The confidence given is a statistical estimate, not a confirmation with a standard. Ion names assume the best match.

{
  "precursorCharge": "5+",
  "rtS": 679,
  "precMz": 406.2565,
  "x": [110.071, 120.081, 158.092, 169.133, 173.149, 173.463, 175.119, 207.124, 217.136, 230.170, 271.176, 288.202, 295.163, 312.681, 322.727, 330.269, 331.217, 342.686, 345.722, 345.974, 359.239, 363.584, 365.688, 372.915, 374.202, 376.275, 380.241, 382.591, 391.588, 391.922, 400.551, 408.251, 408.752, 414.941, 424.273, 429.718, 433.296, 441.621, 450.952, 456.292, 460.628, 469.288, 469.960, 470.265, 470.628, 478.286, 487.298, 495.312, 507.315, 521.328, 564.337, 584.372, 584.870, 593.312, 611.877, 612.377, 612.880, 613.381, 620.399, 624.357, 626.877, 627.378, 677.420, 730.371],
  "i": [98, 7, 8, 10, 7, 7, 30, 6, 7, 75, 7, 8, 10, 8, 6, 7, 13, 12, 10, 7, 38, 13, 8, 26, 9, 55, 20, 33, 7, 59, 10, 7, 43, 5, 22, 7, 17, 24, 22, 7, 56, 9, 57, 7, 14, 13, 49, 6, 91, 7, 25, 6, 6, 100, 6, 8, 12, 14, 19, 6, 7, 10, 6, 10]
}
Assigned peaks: 376.275 (y1) | 507.315 (y2) | 620.399 (y3) | 322.727 (b2++) | 380.241 (b3++) | 372.915 (b4+++) | 469.960 (b6+++) | 110.071 (imm H) | 230.170 (whole tag)
Rank 1: (+229.16)-K(+229.16)GDK(+229.16)PH(+57.02)LMK(+229.16)
Reliability: 55%
Competing matches: (+229.16)-K(+229.16)GD(+57.02)K(+229.16)PHLMK(+229.16) - 15%

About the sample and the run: organism=Thermochaetoides thermophila. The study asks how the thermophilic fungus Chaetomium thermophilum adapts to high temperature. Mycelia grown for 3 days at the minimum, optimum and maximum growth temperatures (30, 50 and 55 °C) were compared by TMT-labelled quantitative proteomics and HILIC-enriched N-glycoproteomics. Conditions of this sample: strain: CGMCC 3.17990; material: mycelium; medium: CCM medium; time: 3 days growth; temperature: 30, 50 and 55 °C mixed in one TMT set; fraction: 5. Digestion was done with trypsin. Mass spectrometer Q Exactive Plus, fragmentation HCD.